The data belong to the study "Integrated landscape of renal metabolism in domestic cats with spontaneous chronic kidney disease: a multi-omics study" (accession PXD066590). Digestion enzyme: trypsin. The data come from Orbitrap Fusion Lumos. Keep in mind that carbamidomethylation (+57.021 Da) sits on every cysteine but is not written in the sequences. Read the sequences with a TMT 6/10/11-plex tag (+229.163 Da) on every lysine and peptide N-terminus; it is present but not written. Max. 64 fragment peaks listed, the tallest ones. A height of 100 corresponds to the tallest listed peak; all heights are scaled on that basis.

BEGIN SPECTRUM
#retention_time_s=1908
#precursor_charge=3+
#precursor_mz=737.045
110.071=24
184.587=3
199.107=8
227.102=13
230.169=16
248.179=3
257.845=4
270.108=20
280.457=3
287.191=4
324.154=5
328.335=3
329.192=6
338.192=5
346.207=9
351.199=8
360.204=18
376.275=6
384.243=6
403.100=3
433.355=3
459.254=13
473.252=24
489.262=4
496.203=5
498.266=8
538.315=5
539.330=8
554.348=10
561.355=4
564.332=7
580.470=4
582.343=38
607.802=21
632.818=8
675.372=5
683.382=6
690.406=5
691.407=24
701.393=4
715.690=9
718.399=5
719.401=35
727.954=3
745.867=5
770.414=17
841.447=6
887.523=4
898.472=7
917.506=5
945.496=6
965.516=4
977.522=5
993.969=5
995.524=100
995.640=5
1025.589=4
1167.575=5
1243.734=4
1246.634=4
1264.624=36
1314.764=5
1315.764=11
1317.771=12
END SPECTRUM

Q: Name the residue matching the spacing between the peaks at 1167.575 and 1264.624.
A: The gap equals 97.049 and corresponds to proline (P), which has a residue mass of 97.053.

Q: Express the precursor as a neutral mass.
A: 2208.113 Da, found by subtracting 1.00728 from the m/z and multiplying the difference by 3.

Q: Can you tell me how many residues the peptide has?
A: 21 residues.

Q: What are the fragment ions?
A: 329.192 (y_3), 539.330 (y_5), 683.382 (y_7), 770.414 (y_8), 841.447 (y_9), 898.472 (y_10), 995.524 (y_11), 498.266 (y_11 2+), 1167.575 (y_13), 1264.624 (y_14), 632.818 (y_14 2+), 745.867 (y_16 2+), 287.191 (b_1), 384.243 (b_2), 582.343 (b_4), 719.401 (b_5), 360.204 (b_5 2+), 945.496 (b_7), 473.252 (b_7 2+), 607.802 (b_10 2+), 977.522 (y_11-H2O), 489.262 (y_11-H2O 2+), 564.332 (b_4-H2O), 701.393 (b_5-H2O), 351.199 (b_5-H2O 2+), 554.348 (a_4), 691.407 (a_5), 917.506 (a_7), 199.107 (int. PT), 227.102 (int. PE), 270.108 (int. PGD), 324.154 (int. PEP), 496.203 (int. PEPGD), 110.071 (Imm-H), 230.169 (whole tag)

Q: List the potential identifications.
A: GPPTHPEPGDPGASGSPLPGR
Confidence: near certain, 99%

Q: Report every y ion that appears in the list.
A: y3, y5, y7, y8, y9, y10, y11, y13, y14 and y16.

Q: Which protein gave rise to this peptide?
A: Pro-interleukin-16 (IL16, A0ABI7ZVL7), residues 1066 to 1086.

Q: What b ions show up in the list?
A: b1, b2, b4, b5, b7 and b10.